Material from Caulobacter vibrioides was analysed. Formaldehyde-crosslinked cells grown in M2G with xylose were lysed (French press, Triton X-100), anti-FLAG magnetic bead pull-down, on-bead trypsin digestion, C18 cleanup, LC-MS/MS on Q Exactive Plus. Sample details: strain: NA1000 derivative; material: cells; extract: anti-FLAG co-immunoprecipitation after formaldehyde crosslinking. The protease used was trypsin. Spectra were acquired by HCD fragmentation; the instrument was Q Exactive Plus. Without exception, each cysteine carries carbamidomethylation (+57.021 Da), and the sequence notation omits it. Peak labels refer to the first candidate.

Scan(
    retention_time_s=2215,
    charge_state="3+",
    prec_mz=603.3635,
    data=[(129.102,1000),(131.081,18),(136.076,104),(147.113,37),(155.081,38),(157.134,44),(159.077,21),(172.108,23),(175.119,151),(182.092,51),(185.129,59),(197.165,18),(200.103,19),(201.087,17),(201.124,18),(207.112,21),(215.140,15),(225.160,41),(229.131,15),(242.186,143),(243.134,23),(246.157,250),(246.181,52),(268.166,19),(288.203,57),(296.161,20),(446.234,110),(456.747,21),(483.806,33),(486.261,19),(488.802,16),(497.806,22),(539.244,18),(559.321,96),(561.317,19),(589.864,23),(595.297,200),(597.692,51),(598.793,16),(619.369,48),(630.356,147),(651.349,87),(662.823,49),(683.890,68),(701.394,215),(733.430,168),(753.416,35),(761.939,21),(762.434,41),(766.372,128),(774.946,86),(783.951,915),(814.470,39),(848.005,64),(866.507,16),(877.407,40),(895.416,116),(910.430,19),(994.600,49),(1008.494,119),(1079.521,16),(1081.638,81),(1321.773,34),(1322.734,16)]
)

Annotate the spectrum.
157.13 int(IA-CO)
175.12 y1
185.13 int(IA)
201.09 int(AE)
201.12 int(TV)
225.16 b2-NH3
229.13 y2-NH3
242.19 b2
246.16 y2
268.17 int(PAV)
446.23 y4
488.80 b9-H2O++
497.81 b9++
559.32 y5
589.86 b11++
597.69 precursor-NH3+++
619.37 y12++
630.36 y6
683.89 y13++
701.39 y7
733.43 y14++
774.95 y15-H2O++
783.95 y15++
814.47 y8
848.01 y16++
994.60 b9
1081.64 y11

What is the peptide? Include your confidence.
LKTVERPAVIAAIAEAR
Confidence: confident